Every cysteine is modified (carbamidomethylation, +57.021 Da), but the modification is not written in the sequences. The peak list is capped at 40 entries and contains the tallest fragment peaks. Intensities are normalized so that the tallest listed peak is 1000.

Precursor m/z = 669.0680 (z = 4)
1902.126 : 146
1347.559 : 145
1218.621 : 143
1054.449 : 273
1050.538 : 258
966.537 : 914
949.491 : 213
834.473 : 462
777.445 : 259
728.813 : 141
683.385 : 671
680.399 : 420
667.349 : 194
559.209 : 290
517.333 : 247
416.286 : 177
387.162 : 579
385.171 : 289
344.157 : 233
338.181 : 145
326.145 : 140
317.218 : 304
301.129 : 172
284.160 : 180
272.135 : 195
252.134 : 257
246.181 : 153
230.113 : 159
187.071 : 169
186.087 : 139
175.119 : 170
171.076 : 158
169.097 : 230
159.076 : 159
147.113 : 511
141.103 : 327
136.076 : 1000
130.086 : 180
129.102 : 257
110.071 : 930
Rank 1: RDN[Deamidated]GDGTHTVHYTPATDGPYTVAVK (prob. 0.99)
Modified residues: deamidation on N3
Error: -1.4 ppm
Backbone bonds with an ion: 15 of 24
Source protein: Filamin-C (FLNC, Q14315)
Protein's organism: Homo sapiens
Order not fixed by the main ion series: R1-D2, G4-D5, G6-V10, H11-T13, P14-A15
Peaks accounted for: 110.071: immonium H | 129.102: y1-H2O | 130.086: y1-NH3 | 136.076: immonium Y | 141.103: internal PA-CO | 147.113: y1 | 159.076: internal GT | 169.097: internal PA | 246.181: y2 | 272.135: b2 | 301.129: internal HY | 317.218: y3 | 338.181: internal HTV | 385.171: internal PATD | 387.162: b3 | 416.286: y4 | 517.333: y5 | 559.209: b5 | 680.399: y6 | 777.445: y7 | 834.473: y8 | 949.491: y9 | 1050.538: y10 | 1054.449: b10 | 1218.621: y12

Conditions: The sample originates from Homo sapiens. The peptide ions were fragmented by HCD.